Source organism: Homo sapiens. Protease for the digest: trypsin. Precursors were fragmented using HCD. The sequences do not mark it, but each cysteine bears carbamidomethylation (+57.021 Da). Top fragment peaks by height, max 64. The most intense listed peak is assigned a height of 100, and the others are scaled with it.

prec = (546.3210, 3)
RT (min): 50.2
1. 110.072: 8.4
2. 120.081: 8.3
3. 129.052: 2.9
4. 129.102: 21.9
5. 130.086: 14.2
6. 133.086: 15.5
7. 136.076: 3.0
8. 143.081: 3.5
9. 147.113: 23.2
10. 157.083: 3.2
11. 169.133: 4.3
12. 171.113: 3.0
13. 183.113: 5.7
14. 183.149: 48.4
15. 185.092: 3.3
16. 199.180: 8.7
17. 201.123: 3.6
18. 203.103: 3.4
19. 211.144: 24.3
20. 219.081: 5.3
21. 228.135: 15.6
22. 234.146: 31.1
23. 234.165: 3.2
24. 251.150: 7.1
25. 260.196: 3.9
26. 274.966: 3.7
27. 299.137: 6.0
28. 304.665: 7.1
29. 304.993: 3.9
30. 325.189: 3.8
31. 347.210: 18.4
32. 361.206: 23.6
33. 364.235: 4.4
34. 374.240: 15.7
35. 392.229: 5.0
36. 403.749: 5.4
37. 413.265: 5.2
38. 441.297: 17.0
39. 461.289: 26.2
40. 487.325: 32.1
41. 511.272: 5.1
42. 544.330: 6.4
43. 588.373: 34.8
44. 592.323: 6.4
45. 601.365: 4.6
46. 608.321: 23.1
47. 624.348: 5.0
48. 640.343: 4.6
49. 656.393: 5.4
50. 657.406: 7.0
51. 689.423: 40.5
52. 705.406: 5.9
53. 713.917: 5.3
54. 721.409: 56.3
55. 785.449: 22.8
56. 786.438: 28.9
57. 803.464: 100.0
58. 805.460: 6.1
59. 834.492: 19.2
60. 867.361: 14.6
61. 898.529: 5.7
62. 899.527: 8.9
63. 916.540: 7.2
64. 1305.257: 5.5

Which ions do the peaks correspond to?
147.113 is y1 +K; 260.196 is y2 +I; 374.240 is y3 +N; 487.325 is y4 +L; 588.373 is y5 +T; 689.423 is y6 +T; 803.464 is y7 +N; 916.540 is y8 +L; 211.144 is b2 +PL; 461.289 is b4 +LH; 608.321 is b5 +M(ox); 304.665 is b5²⁺; 721.409 is b6 +L; 361.206 is b6²⁺; 834.492 is b7 +L; 129.102 is y1-H2O; 130.086 is y1-NH3; 785.449 is y7-H2O; 786.438 is y7-NH3; 898.529 is y8-H2O; 899.527 is y8-NH3; 657.406 is b6-CH4SO; 183.149 is a2; 185.092 is int. TT-H2O; 203.103 is int. TT; 228.135 is int. LN; 251.150 is int. LH; 364.235 is int. LLH; 511.272 is int. LLHM(ox); 110.072 is immonium H

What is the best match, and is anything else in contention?
1. PLLHM(ox)LLNTTLNIK: 99%

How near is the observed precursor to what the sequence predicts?
By calculation the m/z is 546.3200, which means an error of +1.8 ppm.